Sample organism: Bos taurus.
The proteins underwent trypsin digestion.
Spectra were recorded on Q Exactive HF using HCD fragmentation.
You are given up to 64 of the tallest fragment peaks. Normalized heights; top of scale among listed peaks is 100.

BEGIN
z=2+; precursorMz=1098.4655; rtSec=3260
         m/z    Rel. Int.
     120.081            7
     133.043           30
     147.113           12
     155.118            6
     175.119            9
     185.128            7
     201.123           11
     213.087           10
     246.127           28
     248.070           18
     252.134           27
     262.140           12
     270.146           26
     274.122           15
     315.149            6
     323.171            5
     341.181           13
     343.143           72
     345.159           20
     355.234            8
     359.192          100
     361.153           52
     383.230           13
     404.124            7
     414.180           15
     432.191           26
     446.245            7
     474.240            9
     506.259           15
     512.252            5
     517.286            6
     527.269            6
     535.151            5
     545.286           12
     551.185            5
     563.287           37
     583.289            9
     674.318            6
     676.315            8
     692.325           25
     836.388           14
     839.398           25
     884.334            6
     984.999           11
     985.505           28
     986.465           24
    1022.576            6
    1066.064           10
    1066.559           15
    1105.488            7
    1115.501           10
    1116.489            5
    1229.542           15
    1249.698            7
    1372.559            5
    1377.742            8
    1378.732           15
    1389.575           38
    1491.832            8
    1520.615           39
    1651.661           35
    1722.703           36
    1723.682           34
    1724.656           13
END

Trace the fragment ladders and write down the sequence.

The precursor is at m/z 1098.4655, its charge is 2+, and its neutral mass is 2194.916 Da.

y ions: C-terminus first, starting mass water plus a proton (19.018):
y1 147.113: +128.095 = K
y2 262.140: +115.027 = D
y3 359.192: +97.052 = P
y4 506.259: +147.067 = F
y5 563.287: +57.028 = G
y6 692.325: +129.038 = E
y7 839.398: +147.073 = F
y8 986.465: +147.067 = F
y9 1115.501: +129.036 = E
y10 1229.542: +114.041 = N
y11 1389.575: +160.033 = C(+57.02)
y12 1520.615: +131.040 = M
y13 1651.661: +131.046 = M
y14 1722.703: +71.042 = A
Remaining mass between the last y ion and MH+: 473.22 = residues not identified by this step

Starting from a proton (1.007), the b series reads from the N-terminus:
b2 201.123: +200.116 = a gap (could be L/I + S, or T + V, in either order)
b3 361.153: +160.030 = C(+57.02)
b4 474.240: +113.087 = L/I
b6 676.315: +202.075 = a gap (could be A + M, or D + S, in either order)

So far the sequence reads [200.116]C(cam)LAMMC(cam)NEFFEGFPDK, with masses in place of the unread parts. L stands for leucine or isoleucine, which have the same mass.

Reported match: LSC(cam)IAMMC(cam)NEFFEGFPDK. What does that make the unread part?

200.116 = LS (calculated 200.116)
Calculated mass 2194.920 Da; observed 2194.916 Da.

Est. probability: 99%
Interpreted peaks: 120.081 [F immonium] | 133.043 [C(cam) immonium] | 147.113 [y1] | 185.128 [int IA] | 201.123 [b2] | 213.087 [int PD] | 246.127 [int C(cam)I-CO] | 248.070 [int SC(cam)] | 262.140 [y2] | 274.122 [int C(cam)I] | 341.181 [y3-H2O] | 343.143 [b3-H2O] | 345.159 [int C(cam)IA] | 359.192 [y3] | 361.153 [b3] | 404.124 [int C(cam)NE] | 432.191 [int SC(cam)IA] | 446.245 [a4] | 474.240 [b4] | 506.259 [y4] | 527.269 [b5-H2O] | 563.287 [y5] | 674.318 [y6-H2O] | 676.315 [b6] | 692.325 [y6] | 839.398 [y7] | 986.465 [y8] | 1115.501 [y9] | 1229.542 [y10] | 1372.559 [y11-NH3] | 1389.575 [y11] | 1520.615 [y12] | 1651.661 [y13] | 1722.703 [y14]